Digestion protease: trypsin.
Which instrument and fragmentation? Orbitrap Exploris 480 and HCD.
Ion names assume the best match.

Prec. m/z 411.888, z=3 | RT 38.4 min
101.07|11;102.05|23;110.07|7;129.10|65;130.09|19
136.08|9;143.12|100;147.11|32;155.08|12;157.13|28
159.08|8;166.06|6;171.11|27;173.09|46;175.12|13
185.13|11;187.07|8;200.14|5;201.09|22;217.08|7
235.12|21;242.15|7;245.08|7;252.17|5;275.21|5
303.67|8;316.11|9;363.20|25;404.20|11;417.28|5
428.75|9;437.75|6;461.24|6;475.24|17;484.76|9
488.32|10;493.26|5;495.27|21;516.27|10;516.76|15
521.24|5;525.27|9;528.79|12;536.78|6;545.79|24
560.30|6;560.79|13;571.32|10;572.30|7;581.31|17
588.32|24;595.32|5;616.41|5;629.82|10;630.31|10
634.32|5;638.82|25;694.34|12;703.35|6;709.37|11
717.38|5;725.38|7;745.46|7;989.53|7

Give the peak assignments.
y1 at 147.11 | y6 at 717.38 | y9²⁺ at 525.27 | y10²⁺ at 560.79 | b2 at 185.13 | b3 at 242.15 | y1-H2O at 129.10 | y1-NH3 at 130.09 | y2-H2O at 200.14 | y9-H2O²⁺ at 516.27 | y9-NH3²⁺ at 516.76 | y10-CH4SO²⁺ at 528.79 | a2 at 157.13 | Imm-Q at 101.07 | Imm-E at 102.05

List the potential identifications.
LAGM[Oxidation]KEELQAK, probability 99%
Further peaks fit a co-eluting peptide: GLAEDATDEEKAAAKK/4 at m/z 412.46, with b2 at 171.11 | y2 at 275.21 | y4 at 417.28 | y5 at 488.32 | y6 at 616.41 | y9 at 989.53